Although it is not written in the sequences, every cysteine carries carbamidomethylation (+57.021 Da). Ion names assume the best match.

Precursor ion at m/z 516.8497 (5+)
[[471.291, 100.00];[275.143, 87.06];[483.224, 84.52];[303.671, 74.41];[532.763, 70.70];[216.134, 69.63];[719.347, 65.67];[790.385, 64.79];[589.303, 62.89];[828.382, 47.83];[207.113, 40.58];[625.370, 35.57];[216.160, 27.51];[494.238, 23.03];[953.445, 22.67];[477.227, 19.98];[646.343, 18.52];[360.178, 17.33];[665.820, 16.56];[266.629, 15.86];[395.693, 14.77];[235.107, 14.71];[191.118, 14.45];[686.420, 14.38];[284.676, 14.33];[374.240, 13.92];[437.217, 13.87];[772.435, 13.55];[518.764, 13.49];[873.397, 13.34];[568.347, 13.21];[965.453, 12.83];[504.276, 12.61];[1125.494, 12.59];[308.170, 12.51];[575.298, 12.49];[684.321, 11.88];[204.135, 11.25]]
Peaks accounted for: 575.30 y4+, 719.35 y6+, 360.18 y6++, 790.39 y7+, 395.69 y7++, 953.45 y8+, 477.23 y8++, 308.17 b3+, 437.22 b4+, 494.24 b5+, 684.32 b12++
Assignment: GLHEGMQEEIKDFIYAGSHYQK (90%)
Share of listed intensity explained: 23% | Bonds covered: 8 of 21 | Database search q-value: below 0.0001 | Source protein: Tryptophan synthase alpha chain (trpA, Q8DVF2)

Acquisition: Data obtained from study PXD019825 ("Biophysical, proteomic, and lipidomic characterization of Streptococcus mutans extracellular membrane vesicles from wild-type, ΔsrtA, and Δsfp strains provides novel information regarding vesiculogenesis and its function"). Species sampled: Streptococcus mutans serotype C. Conditions of this sample: material: cytoplasmic membrane; medium: Terleckyj defined medium; genotype: wild type. The digestion used trypsin. The measurements were made on Q Exactive HF.